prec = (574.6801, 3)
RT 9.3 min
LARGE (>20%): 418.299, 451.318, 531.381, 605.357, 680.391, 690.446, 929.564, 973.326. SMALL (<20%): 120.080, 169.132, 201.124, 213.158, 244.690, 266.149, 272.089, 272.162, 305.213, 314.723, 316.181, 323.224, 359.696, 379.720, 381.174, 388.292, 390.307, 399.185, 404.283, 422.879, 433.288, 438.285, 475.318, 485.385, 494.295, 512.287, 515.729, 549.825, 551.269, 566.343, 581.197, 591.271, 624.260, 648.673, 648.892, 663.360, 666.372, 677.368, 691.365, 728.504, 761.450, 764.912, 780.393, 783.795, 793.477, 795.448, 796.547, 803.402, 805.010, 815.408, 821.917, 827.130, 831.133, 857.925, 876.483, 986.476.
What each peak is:
- y1, 451.318
- y2, 566.343
- y3, 680.391
- y4, 793.477
- b1, 418.299
- b2, 531.381
- b6, 929.564
- y3-NH3, 663.360
- a1, 390.307
- internal-PVSD, 399.185
- cleaved tag, 305.213
Match: [TMTpro]-LIPVSDINDK[TMTpro]
Certainty: 99%
Mods: a TMTpro tag on the N-terminus and a TMTpro tag on K10 | Theoretical neutral mass: 1721.0220 Da | Explained intensity: 41% | Bond coverage: 6 of 9 | Protein match: Amidophosphoribosyltransferase (PPAT, Q06203) | Residues whose order the peaks leave open: P3-D6

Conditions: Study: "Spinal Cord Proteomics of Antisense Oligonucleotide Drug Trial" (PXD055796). Source organism: Homo sapiens. The sample: run type: fraction series; material: spinal cord tissue; extract: high-pH reversed-phase peptide fraction; fraction: 06. Protease for the digest: trypsin. Instrument: Orbitrap Astral; fragmentation: HCD.